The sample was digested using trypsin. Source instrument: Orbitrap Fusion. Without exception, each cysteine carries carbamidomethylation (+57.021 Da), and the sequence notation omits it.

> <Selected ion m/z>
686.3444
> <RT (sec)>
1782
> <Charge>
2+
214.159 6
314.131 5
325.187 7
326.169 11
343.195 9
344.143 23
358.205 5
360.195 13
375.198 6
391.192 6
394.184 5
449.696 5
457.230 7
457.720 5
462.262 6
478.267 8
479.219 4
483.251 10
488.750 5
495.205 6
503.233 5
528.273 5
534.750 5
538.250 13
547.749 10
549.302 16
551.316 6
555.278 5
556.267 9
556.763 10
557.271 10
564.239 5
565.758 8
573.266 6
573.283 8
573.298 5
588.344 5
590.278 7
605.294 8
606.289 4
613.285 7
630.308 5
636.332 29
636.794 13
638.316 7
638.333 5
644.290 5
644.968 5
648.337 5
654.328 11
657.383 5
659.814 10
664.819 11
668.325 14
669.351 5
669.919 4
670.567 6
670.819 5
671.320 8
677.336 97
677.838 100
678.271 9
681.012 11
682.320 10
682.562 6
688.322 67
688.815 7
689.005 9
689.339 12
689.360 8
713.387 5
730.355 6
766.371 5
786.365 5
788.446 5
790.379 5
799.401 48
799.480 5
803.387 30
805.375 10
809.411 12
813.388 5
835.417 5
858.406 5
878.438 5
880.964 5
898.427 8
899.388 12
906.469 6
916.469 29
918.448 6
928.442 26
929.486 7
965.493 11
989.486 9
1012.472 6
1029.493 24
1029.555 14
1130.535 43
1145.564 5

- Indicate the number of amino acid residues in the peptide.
  Residue count: 12.

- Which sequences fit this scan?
  QITTEYSALMSK - almost certain, 99%

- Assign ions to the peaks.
  a2: 214.159
b3-H2O: 325.187
b3-NH3: 326.169
b3: 343.195
y7-H2O++: 391.192
y4: 478.267
int TTEY: 495.205
y5: 549.302
b5-H2O: 555.278
b5-NH3: 556.267
y10-H2O++: 556.763
b5: 573.283
y6: 636.332
p-H2O++: 677.336
p-NH3++: 677.838
y7: 799.401
b7-H2O: 805.375
y8: 928.442
b9-H2O: 989.486
y9-NH3: 1012.472
y9: 1029.493
y10: 1130.535

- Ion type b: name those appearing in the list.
  b3 and b5.

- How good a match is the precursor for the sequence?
  The m/z calculates to 686.3449, so the error is -0.7 ppm.

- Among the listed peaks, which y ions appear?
  y4, y5, y6, y7, y8, y9 and y10.

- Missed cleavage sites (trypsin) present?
  It has none.